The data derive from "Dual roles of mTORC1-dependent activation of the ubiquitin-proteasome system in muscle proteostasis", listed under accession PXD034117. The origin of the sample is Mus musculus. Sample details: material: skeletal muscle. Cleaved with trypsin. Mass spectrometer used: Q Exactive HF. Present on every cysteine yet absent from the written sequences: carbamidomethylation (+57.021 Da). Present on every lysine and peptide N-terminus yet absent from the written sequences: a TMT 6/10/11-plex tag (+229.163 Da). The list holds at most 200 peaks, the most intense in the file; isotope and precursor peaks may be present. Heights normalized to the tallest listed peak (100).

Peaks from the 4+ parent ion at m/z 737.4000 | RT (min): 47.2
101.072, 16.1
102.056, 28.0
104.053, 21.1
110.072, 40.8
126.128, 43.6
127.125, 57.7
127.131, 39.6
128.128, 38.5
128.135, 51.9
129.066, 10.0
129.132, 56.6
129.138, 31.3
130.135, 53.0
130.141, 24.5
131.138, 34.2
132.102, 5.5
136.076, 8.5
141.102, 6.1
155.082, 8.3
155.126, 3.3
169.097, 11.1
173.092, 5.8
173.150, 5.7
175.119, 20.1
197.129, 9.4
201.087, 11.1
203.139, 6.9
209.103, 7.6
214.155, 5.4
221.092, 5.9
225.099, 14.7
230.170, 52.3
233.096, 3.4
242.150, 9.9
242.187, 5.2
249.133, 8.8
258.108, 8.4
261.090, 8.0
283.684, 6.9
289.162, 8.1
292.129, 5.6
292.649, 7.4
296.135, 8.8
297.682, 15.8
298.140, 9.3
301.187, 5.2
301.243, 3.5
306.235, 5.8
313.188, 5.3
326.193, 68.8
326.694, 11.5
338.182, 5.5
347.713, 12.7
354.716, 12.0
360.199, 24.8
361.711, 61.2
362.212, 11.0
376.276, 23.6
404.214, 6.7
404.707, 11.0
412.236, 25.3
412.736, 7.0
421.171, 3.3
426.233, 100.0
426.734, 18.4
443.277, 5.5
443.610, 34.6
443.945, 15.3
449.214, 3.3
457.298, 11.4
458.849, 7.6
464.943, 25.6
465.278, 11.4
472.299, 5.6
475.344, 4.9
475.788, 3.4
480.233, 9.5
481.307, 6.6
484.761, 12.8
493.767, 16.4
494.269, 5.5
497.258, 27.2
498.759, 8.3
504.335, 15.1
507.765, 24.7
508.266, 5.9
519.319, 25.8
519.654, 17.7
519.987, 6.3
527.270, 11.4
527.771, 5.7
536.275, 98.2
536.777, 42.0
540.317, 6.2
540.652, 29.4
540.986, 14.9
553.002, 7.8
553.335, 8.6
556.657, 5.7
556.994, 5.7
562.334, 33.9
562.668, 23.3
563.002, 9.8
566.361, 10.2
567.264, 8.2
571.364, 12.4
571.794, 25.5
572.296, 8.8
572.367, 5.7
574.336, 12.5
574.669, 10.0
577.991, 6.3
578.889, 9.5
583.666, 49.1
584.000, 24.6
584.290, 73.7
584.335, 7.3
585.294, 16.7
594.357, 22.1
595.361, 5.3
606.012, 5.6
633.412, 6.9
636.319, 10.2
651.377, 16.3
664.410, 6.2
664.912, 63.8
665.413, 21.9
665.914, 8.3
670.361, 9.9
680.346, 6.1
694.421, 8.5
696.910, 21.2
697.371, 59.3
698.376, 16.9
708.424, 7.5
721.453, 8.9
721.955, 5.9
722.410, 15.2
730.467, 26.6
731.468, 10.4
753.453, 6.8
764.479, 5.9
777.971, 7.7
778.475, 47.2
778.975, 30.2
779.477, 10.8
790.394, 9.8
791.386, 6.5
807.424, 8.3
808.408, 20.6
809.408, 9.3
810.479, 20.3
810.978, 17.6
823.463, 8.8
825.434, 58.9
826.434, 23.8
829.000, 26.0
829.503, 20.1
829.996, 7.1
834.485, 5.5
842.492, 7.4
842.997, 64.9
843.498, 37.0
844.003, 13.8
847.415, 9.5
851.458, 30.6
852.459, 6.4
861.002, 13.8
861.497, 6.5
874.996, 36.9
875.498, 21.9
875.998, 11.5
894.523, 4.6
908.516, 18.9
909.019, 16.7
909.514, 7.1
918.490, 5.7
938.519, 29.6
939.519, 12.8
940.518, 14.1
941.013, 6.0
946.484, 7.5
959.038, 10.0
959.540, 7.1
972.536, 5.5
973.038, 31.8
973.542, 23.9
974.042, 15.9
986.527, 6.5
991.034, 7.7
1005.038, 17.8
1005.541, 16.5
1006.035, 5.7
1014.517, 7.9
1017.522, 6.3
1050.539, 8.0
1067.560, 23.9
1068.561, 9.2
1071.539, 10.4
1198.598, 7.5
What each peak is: 101.072 [imm. Q], 102.056 [imm. E], 104.053 [imm. M], 110.072 [imm. H], 126.128 [tag reporter], 127.125 [tag reporter], 127.131 [tag reporter], 128.128 [tag reporter], 128.135 [tag reporter], 129.132 [tag reporter], 129.138 [tag reporter], 130.135 [tag reporter], 130.141 [tag reporter], 131.138 [tag reporter], 175.119 [y_1], 230.170 [intact tag], 249.133 [y_4++], 289.162 [y_2], 292.649 [y_5++], 296.135 [int. SHA], 338.182 [int. LSH], 360.199 [y_3], 404.214 [y_7-H2O++], 404.707 [y_7-NH3++], 464.943 [b_6+++], 465.278 [b_6+++ isotope], 480.233 [y_4-NH3], 497.258 [y_4], 540.652 [b_8+++], 540.986 [b_8+++ isotope], 567.264 [y_5-NH3], 583.666 [b_9+++], 584.000 [b_9+++ isotope], 584.290 [y_5], 584.335 [b_9+++ 2nd isotope], 585.294 [y_5 isotope], 670.361 [b_11+++], 680.346 [y_6-NH3], 696.910 [b_6++], 697.371 [y_6], 698.376 [y_6 isotope], 753.453 [b_7++], 807.424 [y_7-H2O], 808.408 [y_7-NH3], 809.408 [y_7-NH3 isotope], 810.479 [b_8++], 810.978 [b_8++ isotope], 825.434 [y_7], 826.434 [y_7 isotope], 874.996 [b_9++], 875.498 [b_9++ isotope], 875.998 [b_9++ 2nd isotope], 938.519 [y_8], 939.519 [y_8 isotope], 940.518 [b_10++], 941.013 [b_10++ isotope], 1005.038 [b_11++], 1005.541 [b_11++ isotope], 1006.035 [b_11++ 2nd isotope], 1050.539 [y_9-NH3], 1067.560 [y_9], 1068.561 [y_9 isotope], 1198.598 [y_10]
Call: KKM[+15.9949]EGDLNEMEIQLSHANR [firm, 99%]
Elemental formula: C116[13C]12H215N32[15N]3O39S2 | Calculated mass: 2945.5671 Da | Precursor error: +1.3 ppm | Explained intensity: 43% | Cleavages seen: 13 of 18 | Order taken from the database: K1-D6